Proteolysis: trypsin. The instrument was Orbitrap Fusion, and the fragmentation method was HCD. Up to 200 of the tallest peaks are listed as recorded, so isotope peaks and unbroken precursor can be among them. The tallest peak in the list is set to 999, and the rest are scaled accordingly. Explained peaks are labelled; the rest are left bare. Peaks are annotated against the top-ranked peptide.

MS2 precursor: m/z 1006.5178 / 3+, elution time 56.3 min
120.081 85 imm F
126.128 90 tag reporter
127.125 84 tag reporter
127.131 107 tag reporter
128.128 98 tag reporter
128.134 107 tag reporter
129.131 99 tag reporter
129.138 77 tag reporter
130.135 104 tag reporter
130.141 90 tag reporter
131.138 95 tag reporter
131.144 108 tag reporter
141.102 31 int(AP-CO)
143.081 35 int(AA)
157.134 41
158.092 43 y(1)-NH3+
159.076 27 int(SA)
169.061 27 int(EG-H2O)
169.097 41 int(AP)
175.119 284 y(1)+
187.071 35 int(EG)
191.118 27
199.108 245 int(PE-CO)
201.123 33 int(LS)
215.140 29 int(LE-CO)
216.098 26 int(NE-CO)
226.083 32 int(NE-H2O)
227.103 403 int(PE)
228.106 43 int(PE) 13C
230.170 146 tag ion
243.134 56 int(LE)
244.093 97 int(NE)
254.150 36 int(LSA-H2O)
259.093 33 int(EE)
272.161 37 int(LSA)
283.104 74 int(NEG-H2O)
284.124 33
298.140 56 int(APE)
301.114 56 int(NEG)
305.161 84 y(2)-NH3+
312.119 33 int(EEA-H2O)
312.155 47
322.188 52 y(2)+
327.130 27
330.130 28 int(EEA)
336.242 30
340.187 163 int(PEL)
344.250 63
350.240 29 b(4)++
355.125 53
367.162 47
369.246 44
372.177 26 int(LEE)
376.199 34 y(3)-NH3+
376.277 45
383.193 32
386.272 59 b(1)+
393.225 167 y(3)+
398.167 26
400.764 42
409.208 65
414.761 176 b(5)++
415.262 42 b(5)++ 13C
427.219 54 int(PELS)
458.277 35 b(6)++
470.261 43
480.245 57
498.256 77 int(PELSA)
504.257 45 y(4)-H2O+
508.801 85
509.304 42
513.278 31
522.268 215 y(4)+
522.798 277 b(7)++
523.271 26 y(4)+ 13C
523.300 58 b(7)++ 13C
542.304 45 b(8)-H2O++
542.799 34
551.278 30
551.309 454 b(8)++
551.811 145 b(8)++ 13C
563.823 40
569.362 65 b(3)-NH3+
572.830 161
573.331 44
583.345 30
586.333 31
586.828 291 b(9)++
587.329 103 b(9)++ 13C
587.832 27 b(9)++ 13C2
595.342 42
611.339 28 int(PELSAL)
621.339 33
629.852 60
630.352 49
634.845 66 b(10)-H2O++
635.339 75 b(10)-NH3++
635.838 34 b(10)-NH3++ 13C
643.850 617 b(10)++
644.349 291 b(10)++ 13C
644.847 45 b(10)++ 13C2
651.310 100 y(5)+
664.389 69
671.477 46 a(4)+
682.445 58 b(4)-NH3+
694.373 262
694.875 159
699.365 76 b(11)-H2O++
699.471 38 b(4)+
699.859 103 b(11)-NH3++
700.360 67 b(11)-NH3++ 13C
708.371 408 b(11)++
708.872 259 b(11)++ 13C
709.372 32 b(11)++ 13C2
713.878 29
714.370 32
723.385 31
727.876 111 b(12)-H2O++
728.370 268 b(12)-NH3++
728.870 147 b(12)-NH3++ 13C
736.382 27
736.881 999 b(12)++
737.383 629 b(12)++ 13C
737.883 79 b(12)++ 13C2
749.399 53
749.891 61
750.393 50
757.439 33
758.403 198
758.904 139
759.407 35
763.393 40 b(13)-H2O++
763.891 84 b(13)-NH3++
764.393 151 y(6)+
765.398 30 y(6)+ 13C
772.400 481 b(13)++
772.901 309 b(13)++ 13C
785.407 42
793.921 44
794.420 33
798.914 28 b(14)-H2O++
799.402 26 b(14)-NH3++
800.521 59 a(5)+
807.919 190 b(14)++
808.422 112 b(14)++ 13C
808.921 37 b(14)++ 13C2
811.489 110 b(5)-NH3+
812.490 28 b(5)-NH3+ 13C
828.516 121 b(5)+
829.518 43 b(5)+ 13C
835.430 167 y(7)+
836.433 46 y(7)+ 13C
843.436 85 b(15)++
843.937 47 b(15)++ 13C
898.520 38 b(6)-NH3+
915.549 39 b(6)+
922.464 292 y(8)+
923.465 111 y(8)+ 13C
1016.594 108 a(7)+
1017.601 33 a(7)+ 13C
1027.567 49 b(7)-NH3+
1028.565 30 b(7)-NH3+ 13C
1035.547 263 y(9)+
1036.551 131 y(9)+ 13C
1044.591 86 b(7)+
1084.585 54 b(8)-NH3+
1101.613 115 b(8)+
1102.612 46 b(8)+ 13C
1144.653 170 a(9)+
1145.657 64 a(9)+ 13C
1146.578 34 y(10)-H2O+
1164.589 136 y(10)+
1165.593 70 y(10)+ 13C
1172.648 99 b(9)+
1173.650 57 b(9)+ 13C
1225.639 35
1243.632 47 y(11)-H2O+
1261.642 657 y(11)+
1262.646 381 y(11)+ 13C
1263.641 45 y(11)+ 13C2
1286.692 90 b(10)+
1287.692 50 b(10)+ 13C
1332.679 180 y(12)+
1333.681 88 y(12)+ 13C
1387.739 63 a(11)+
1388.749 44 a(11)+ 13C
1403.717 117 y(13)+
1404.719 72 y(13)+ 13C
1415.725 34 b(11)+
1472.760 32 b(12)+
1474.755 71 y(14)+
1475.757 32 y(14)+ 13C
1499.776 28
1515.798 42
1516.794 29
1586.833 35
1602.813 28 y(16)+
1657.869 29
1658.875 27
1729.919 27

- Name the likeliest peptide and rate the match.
  (tmt)-RLSLESEGANEGAAAAPELSALEEAFR
Certainty: 0.99
Other contenders: none

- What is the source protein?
  Tubulin polymerization-promoting protein (Tppp, D3ZQL7), residues 29 to 55.

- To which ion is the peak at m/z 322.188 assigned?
  Ion y(2)+ is the peak at m/z 322.188: the last 2 residues (FR), charge 1+.

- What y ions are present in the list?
  y1, y2, y3, y4, y5, y6, y7, y8, y9, y10, y11, y12, y13, y14 and y16.

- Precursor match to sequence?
  The mass error is +0.4 ppm, as the calculated m/z is 1006.5174.